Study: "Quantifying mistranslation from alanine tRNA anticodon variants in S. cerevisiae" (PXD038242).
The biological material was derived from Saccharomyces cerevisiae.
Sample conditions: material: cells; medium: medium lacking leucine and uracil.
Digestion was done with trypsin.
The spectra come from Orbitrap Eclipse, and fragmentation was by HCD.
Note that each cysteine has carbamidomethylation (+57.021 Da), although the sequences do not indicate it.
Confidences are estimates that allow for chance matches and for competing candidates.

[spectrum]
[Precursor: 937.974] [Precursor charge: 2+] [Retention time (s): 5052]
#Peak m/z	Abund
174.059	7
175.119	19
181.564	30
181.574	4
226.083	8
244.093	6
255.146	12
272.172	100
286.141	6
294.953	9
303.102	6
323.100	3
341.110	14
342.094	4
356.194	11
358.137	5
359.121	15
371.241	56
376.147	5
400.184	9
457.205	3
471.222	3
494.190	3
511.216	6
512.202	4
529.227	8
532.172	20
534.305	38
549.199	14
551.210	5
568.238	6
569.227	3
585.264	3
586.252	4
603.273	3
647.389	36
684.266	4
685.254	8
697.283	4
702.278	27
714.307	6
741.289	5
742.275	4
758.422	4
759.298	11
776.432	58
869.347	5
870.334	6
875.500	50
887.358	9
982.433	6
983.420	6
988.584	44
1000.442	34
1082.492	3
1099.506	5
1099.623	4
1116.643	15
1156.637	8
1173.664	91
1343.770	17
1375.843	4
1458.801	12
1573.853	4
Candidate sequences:
#1 (+42.01)-MENDK(+42.01)GQLVELYVPR [confident]
Elemental formula: C82H131N21O27S | Explained intensity: 86% | Bond coverage: 14 of 14 | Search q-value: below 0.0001 | Residues whose order the peaks leave open: none
Annotation: y2 272.17 | y10 1173.66 | y6 776.43 | y3 371.24 | y7 875.50 | y8 988.58 | y4 534.31 | y5 647.39 | b8 1000.44 | b5 702.28 | b4 532.17 | y1 175.12 | y11 1343.77 | internal END 359.12 | y9 1116.64 | internal END-H2O 341.11 | y2-NH3 255.15 | y12 1458.80 | internal K(+42.01)GQ 356.19 | b6 759.30 | internal NDK(+42.01) 400.18 | b7 887.36 | b5-NH3 685.25 | internal EN-H2O 226.08 | internal ENDK(+42.01) 529.23 | y10-NH3 1156.64 | b1 174.06 | internal EN 244.09 | b2 303.10 | b8-NH3 983.42 | b8-H2O 982.43 | b7-NH3 870.33 | internal DK(+42.01) 286.14 | b9 1099.51 | b6-H2O 741.29 | b7-H2O 869.35 | b5-H2O 684.27 | b6-NH3 742.28 | y9-NH3 1099.62 | y6-H2O 758.42 | b9-NH3 1082.49 | internal NDK(+42.01)G 457.21 | internal DK(+42.01)GQ 471.22